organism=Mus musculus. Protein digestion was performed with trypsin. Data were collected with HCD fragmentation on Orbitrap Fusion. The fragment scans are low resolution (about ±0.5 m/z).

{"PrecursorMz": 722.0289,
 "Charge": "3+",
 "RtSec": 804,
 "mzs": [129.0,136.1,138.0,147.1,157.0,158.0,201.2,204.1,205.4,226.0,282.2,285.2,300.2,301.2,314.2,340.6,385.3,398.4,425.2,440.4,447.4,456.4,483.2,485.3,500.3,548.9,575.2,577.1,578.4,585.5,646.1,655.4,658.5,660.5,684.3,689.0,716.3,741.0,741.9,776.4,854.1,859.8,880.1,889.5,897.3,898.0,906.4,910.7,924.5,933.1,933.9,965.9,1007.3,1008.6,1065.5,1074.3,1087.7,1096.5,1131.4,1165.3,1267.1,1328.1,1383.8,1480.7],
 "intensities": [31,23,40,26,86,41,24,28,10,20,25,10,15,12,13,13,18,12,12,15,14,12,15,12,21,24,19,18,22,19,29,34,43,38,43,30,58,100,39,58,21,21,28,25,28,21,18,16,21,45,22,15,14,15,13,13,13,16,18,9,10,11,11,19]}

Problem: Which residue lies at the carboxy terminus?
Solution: Lysine [K].

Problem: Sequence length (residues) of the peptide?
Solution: 21 residues in total.

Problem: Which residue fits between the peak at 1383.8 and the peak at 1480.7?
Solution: Difference 96.9, in line with proline (P) (residue mass 97.1).

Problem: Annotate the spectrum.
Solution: {"741.0": "y14++", "716.3": "prec-H2O+++", "776.4": "y15++", "933.1": "y18++", "684.3": "b7", "655.4": "y19+++", "129.0": "y1-H2O", "646.1": "y6", "897.3": "y17++", "147.1": "y1", "282.2": "b3-H2O", "201.2": "b2", "548.9": "y10++", "500.3": "y5-H2O", "859.8": "b17++", "1480.7": "y14", "1096.5": "y10", "300.2": "b3", "447.4": "y4 or y8-H2O++", "485.3": "b5", "1383.8": "y13"}

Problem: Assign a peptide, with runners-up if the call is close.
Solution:
1) LSVANKAPGTEGQQHQANGEK: firm, 99%

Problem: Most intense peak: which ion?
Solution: The peak at m/z 741.0 comes from y14++, that is, the last 14 residues (PGTEGQQHQANGEK), charge 2+.

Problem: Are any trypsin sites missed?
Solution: 1, located after K6.

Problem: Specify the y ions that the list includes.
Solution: y1, y6, y10, y13, y14, y15, y17, y18 and y19.

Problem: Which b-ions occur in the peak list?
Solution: b2, b3, b5, b7 and b17.